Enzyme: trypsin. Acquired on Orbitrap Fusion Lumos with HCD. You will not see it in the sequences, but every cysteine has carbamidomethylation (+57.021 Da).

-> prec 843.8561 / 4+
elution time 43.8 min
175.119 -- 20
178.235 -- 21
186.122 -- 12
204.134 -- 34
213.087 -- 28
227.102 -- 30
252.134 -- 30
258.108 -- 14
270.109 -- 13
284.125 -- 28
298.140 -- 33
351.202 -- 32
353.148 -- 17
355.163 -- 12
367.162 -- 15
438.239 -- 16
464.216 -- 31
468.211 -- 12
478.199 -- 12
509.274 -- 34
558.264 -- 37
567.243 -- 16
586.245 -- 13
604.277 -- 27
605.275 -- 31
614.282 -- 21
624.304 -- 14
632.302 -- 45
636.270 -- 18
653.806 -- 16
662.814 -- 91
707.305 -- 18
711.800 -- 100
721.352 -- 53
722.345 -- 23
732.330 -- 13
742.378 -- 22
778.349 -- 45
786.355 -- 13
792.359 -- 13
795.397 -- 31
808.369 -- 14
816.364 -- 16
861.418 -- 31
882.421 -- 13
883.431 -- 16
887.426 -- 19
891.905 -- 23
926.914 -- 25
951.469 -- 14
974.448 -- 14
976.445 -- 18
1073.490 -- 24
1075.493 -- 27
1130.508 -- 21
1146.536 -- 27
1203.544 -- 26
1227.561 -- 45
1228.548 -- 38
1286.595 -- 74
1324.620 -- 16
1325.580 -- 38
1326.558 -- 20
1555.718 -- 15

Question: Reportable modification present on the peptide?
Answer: Reportable modification: yes; phosphorylation on T14 and phosphorylation on S27.

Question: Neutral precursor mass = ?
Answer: With 1.00728 as the proton mass, (m/z − 1.00728) × 4 = 3371.395 Da.

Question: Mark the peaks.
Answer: 711.800 -> y14++ | 662.814 -> y14-H3PO4++ | 1286.595 -> b14-H3PO4+ | 721.352 -> y7+ | 1227.561 -> y13-H3PO4+ | 778.349 -> b17-H3PO4++ | 632.302 -> b6+ | 509.274 -> y5+ | 204.134 -> y2+ | 298.140 -> int(PEA) | 351.202 -> y3+ | 861.418 -> y9-H3PO4+ | 464.216 -> int(PPGPD) | 227.102 -> int(PE) | 252.134 -> int(PPG) | 213.087 -> int(PD) | 284.125 -> int(GPE) | 1146.536 -> b12+ | 1075.493 -> b11+ | 1203.544 -> b13+ | 926.914 -> b20-H3PO4++ | 1073.490 -> y11-H3PO4+ | 1130.508 -> y12-H3PO4+ | 614.282 -> b6-H2O+ | 887.426 -> b9+ | 976.445 -> y10-H3PO4+ | 567.243 -> int(PDGPEA) | 1324.620 -> y14-H3PO4+ | 438.239 -> y4+ | 1555.718 -> b17-H3PO4+ | 367.162 -> int(PDGP) | 258.108 -> b3-H2O+ | 974.448 -> b10+ | 624.304 -> y6+ | 270.109 -> int(PDG) | 586.245 -> y11++ | 186.122 -> y2-H2O+ | 355.163 -> int(GPEA)

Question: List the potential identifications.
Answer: SSTEARPGTSTAGT[Phospho]PDGPEAPPGPDAS[Phospho]PDASFGK - 98%

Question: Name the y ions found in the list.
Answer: y2, y3, y4, y5, y6, y7, y11 and y14.

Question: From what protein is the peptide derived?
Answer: Membrane-associated phosphatidylinositol transfer protein 1 (Pitpnm1, O35954), residues 274 to 307.